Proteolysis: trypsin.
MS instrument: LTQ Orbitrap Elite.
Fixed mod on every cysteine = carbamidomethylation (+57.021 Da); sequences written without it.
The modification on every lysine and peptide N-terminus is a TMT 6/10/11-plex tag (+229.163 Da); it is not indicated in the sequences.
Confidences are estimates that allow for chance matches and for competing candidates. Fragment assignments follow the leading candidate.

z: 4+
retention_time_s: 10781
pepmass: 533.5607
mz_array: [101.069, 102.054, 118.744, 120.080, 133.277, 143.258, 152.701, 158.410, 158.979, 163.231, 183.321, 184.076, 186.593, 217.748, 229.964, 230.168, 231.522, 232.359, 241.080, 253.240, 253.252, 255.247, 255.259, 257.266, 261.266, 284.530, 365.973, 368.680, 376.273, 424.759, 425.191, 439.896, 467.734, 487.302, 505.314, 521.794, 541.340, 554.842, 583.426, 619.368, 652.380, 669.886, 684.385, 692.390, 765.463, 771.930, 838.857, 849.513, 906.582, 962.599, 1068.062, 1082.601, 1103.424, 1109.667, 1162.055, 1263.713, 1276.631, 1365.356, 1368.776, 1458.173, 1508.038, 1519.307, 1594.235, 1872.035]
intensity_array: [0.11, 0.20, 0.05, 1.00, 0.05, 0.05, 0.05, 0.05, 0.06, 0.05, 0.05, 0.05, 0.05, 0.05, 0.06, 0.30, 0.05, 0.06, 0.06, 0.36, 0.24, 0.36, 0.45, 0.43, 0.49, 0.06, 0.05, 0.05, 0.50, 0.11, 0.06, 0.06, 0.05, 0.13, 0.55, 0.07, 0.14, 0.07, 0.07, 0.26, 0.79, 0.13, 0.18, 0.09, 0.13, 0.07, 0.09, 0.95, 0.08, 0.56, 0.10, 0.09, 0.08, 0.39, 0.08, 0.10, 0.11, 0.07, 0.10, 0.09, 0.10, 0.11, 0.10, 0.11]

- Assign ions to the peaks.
  376.273 y1 +K
505.314 y2 +E
652.380 y3 +F
765.463 y4 +I
849.513 b3 +FKD
962.599 b4 +I
1109.667 b5 +F
619.368 b6++ +Q
487.302 y2-H2O
101.069 immonium Q
102.054 immonium E
120.080 immonium F
230.168 whole tag

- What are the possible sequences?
  FKDIFQEIFEK
Posterior probability: 0.99

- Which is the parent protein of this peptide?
  Isocitrate dehydrogenase [NADP] (I1VYX6), residues 260 to 270 (other genes whose proteins hold it: 3).

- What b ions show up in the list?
  b3, b4, b5 and b6.

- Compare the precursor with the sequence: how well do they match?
  The theoretical m/z is 533.5656, which gives an error of -9.2 ppm.